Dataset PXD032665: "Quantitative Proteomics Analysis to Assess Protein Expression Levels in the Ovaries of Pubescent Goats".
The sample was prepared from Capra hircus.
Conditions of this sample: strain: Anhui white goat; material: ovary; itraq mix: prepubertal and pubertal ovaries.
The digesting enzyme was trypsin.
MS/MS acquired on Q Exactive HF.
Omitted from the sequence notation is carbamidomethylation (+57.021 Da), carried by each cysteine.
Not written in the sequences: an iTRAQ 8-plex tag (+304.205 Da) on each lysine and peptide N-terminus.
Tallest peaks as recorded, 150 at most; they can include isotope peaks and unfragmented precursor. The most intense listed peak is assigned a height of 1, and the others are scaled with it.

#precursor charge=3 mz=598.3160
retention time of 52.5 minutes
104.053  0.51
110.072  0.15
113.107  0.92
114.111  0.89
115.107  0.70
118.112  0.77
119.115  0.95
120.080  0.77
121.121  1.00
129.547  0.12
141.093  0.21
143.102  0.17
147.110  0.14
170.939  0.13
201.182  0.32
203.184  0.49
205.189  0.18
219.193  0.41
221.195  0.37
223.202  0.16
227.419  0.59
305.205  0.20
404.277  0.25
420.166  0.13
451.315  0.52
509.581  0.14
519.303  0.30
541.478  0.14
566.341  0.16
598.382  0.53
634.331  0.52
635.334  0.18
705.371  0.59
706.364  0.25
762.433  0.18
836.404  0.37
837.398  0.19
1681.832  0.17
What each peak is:
| m/z | ion |
|---|---|
| 451.315 | y1 |
| 566.341 | y2 |
| 404.277 | b1 |
| 519.303 | b2 |
| 634.331 | b3 |
| 705.371 | b4 |
| 836.404 | b5 |
| 104.053 | immonium M |
| 113.107 | reporter ion |
| 114.111 | reporter ion |
| 115.107 | reporter ion |
| 118.112 | reporter ion |
| 119.115 | reporter ion |
| 121.121 | reporter ion |
| 635.334 | b3 isotope |
Shortlist:
#1 VDDAMLMFDK (0.99)
Mods: only the fixed ones
Elemental formula: C65[13C]14H129N17[15N]2O23S2
Matched intensity: 58%
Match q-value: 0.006
Neutral mass: 1791.926 Da